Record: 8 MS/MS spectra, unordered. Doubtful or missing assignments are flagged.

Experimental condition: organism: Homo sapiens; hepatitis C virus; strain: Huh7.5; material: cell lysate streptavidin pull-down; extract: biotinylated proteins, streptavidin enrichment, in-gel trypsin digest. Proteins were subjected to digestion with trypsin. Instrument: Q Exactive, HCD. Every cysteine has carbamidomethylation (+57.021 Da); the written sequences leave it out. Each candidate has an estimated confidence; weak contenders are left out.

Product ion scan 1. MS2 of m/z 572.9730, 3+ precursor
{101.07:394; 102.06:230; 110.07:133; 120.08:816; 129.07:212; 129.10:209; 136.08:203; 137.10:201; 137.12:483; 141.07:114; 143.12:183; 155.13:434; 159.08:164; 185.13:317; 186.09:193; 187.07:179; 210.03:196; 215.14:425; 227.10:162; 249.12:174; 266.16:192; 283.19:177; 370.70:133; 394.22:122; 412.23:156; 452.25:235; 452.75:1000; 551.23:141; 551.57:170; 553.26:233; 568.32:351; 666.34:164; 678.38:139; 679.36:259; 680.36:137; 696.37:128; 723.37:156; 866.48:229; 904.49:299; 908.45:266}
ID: QR(+10)EELGQGLQGVEQK(+8)
Reliability: almost certain, 99%
Alternatives: nothing close
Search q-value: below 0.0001
Observed mass: 1715.897 Da
Fragment assignments: y1 (155.13), y2 (283.19), y3 (412.23), y5 (568.32), y6 (696.37), y8 (866.48), b4 (553.26), b5 (666.34), b6 (723.37), b8 (908.45), y1-18 (137.12), y2-17 (266.16), y3-18 (394.22), a1 (101.07), imm. E (102.06)

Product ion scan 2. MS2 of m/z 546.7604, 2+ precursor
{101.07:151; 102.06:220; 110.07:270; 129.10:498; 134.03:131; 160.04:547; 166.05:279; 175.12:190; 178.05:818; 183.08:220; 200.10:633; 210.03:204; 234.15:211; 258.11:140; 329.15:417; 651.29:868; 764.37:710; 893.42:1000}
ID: AQEIAM(diox)QNR
Reliability: highly likely, 85%
Alternatives: other (less likely, 15%)
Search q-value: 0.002
Observed mass: 1091.506 Da
Fragment assignments: y1 (175.12), y5 (651.29), y6 (764.37), y7 (893.42), b2 (200.10), b3 (329.15), b2-17 (183.08), internal-QE (258.11), imm. Q (101.07), imm. E (102.06)

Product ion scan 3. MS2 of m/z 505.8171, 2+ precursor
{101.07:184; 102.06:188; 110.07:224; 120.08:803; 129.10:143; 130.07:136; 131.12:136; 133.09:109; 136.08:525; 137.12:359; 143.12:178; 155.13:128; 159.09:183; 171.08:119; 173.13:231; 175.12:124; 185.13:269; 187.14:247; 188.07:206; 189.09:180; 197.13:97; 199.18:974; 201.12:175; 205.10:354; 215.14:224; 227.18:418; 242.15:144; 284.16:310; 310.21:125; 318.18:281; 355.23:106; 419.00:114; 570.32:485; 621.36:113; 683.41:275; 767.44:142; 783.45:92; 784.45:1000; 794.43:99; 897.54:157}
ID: ILTLSQIGR(+10)
Reliability: almost certain, 99%
Alternatives: nothing close
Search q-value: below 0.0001
Observed mass: 1009.620 Da
Fragment assignments: y1 (185.13), y2 (242.15), y3 (355.23), y5 (570.32), y6 (683.41), y7 (784.45), y8 (897.54), b2 (227.18), y7-17 (767.44), b3-18 (310.21), a2 (199.18), imm. Q (101.07)

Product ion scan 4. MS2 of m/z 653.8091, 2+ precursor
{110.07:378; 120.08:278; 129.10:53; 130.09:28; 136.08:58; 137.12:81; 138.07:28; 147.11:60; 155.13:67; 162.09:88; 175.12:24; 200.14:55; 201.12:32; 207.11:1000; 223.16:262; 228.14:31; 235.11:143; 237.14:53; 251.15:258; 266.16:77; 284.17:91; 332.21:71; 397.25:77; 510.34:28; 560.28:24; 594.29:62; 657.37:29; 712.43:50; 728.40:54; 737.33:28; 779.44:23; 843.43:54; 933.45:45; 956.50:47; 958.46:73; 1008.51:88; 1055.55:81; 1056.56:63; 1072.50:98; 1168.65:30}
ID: SFNDDAM(ox)LIEK(+8)
Reliability: almost certain, 99%
Alternatives: nothing close
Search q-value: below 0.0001
Observed mass: 1305.604 Da
Fragment assignments: y1 (155.13), y2 (284.17), y3 (397.25), y4 (510.34), y5 (657.37), y6 (728.40), y7 (843.43), y8 (958.46), y9 (1072.50), b2 (235.11), y1-18 (137.12), y2-18 (266.16), y7-64 (779.44), y9-64 (1008.51), a2 (207.11), imm. F (120.08)

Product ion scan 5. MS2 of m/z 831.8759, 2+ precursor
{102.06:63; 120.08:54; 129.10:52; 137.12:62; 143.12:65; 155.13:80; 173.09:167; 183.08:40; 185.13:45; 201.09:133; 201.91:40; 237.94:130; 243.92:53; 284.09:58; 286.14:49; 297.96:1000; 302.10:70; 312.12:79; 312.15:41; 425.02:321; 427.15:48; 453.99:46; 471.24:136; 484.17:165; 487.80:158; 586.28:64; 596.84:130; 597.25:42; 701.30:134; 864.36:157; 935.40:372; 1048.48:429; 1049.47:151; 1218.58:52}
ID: EAEDGIIAYDDCGVK(+8)
Reliability: almost certain, 99%
Alternatives: nothing close
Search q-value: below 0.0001
Observed mass: 1661.737 Da
Fragment assignments: y1 (155.13), y4 (471.24), y5 (586.28), y6 (701.30), y7 (864.36), y8 (935.40), y9 (1048.48), y11 (1218.58), b2 (201.09), y1-18 (137.12), b2-18 (183.08), b3-18 (312.12), b4-18 (427.15), b5-18 (484.17), b6-18 (597.25), a1 (102.06), a2 (173.09), internal-IA (185.13), internal-EDG-18 (284.09), internal-DGI (286.14), internal-EDG (302.10)

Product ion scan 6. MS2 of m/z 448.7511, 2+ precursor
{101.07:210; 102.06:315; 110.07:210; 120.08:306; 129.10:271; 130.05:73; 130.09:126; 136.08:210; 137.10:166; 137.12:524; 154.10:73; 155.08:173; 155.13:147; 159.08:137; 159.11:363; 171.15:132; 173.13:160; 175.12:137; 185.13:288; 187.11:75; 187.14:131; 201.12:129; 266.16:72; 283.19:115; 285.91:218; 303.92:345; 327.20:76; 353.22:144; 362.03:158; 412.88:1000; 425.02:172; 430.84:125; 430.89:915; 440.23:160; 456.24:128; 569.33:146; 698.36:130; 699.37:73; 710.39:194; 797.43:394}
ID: VSAENLQK(+8)
Reliability: more likely than not, 75%
Alternatives: other (less likely, 25%)
Observed mass: 895.488 Da
Fragment assignments: y1 (155.13), y2 (283.19), y6 (710.39), y7 (797.43), b2 (187.11), y1-18 (137.12), y2-17 (266.16), a2 (159.11), imm. Q (101.07), imm. E (102.06)

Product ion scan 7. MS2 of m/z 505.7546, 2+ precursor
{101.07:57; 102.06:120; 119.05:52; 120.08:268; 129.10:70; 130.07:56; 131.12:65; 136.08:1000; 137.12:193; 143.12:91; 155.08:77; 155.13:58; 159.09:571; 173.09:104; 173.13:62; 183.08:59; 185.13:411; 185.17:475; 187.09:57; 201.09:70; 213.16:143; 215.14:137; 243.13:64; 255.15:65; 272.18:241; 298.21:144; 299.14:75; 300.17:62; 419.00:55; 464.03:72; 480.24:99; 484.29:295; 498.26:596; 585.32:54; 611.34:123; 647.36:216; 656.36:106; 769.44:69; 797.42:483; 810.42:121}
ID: EAYYWLR(+10)
Reliability: almost certain, 99%
Alternatives: nothing close
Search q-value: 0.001
Observed mass: 1009.495 Da
Fragment assignments: y1 (185.13), y2 (298.21), y3 (484.29), y4 (647.36), y5 (810.42), b2 (201.09), b2-18 (183.08), a1 (102.06), a2 (173.09), internal-WL-28 (272.18), internal-WL (300.17), imm. Y (136.08), imm. W (159.09)

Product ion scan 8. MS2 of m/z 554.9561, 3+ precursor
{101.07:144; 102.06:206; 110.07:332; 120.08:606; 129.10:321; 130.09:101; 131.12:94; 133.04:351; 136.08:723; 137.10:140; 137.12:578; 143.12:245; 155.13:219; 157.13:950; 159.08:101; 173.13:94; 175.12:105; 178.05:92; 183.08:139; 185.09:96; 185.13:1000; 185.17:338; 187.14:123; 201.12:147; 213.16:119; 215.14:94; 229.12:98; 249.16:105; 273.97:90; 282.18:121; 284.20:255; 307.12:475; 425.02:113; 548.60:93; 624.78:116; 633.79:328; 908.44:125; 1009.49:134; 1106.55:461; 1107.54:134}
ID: AIVICPTDEDLK(+8)DR(+10)
Reliability: more likely than not, 75%
Alternatives: other (less likely, 25%)
Observed mass: 1661.846 Da
Fragment assignments: y7 (908.44), y8 (1009.49), y9 (1106.55), y10^2 (633.79), b2 (185.13), b3 (284.20), y10-18^2 (624.78), a2 (157.13), imm. E (102.06), imm. C(cam) (133.04)